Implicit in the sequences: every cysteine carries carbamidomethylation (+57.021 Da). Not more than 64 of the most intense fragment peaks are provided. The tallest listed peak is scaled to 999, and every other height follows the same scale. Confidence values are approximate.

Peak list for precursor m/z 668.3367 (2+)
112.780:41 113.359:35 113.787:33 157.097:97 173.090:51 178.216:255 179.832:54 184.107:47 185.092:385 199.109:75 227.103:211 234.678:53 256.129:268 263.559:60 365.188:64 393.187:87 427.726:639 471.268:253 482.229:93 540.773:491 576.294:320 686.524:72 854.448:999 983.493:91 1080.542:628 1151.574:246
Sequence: SPAPEPSAQPQAR
Match probability: 90%
Elemental formula: C56H90N18O20; Intensity explained: 85%; Bonds covered: 5 of 12; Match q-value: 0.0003; Observed mass: 1334.659 Da
Fragment assignments:
157.097  a2
185.092  b2
199.109  int. PE-CO
227.103  int. PE
256.129  b3
427.726  y8²⁺
471.268  y4
482.229  b5
540.773  y10²⁺
576.294  y11²⁺
854.448  y8
983.493  y9
1080.542  y10
1151.574  y11

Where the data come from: Conditions of this sample: run type: standard; material: synthetic tryptic peptide pool. Run on Orbitrap Fusion ETD, fragmented with HCD. The peptides are synthetic standards.